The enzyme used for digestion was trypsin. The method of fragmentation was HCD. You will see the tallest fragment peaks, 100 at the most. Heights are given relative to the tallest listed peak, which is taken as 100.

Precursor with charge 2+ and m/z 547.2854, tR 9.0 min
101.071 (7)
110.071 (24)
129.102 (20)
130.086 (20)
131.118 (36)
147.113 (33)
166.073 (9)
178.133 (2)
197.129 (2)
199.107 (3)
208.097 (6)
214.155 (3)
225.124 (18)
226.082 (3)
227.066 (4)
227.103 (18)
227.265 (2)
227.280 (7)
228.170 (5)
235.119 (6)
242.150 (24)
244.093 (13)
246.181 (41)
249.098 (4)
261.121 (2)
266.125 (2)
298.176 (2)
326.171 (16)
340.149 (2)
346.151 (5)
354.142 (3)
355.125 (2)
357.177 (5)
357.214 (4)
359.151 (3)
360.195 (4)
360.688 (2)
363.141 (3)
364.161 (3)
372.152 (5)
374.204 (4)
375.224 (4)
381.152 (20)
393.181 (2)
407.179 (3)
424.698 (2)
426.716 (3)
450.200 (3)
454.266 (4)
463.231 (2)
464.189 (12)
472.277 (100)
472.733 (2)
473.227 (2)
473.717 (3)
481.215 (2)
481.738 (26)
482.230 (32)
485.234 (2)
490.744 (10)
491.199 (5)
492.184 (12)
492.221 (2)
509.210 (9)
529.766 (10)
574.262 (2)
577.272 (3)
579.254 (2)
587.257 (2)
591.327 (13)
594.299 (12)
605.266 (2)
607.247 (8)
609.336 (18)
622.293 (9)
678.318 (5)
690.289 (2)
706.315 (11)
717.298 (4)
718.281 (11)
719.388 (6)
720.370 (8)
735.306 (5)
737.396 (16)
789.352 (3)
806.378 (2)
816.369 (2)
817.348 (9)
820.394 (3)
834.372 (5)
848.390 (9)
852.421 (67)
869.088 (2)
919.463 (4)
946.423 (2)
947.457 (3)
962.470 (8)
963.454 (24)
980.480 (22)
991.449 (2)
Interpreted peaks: {"y1": 147.113, "y2": 246.181, "y3": 375.224, "y4": 472.277, "y5": 609.336, "y6": 737.396, "y7": 852.421, "y7(2+)": 426.716, "y8": 980.480, "y8(2+)": 490.744, "b2": 242.150, "b3": 357.177, "b4": 485.234, "b5": 622.293, "b7": 848.390, "b7(2+)": 424.698, "b8": 947.457, "y1-18": 129.102, "y1-17": 130.086, "y2-18": 228.170, "y3-18": 357.214, "y4-18": 454.266, "y5-18": 591.327, "y6-18": 719.388, "y6-17": 720.370, "y6-18(2+)": 360.195, "y6-17(2+)": 360.688, "y8-18": 962.470, "y8-17": 963.454, "y8-18(2+)": 481.738, "y8-17(2+)": 482.230, "b2-17": 225.124, "b3-17": 340.149, "b5-17": 605.266, "a2": 214.155, "a5": 594.299, "a7": 820.394, "a8": 919.463, "int. PE-28": 199.107, "int. PE": 227.103, "int. HP": 235.119, "int. QD": 244.093, "int. QH": 266.125, "int. PEV": 326.171, "int. HPE-18": 346.151, "int. HPE": 364.161, "int. QDQ": 372.152, "int. DQH": 381.152, "int. HPEV": 463.231, "int. QHPE": 492.221, "int. QDQH": 509.210, "imm. Q": 101.071, "imm. H": 110.071}
Rank 1: IQDQHPEVK
Conf.: uncertain
Not ruled out: LQDQHPEVK (uncertain)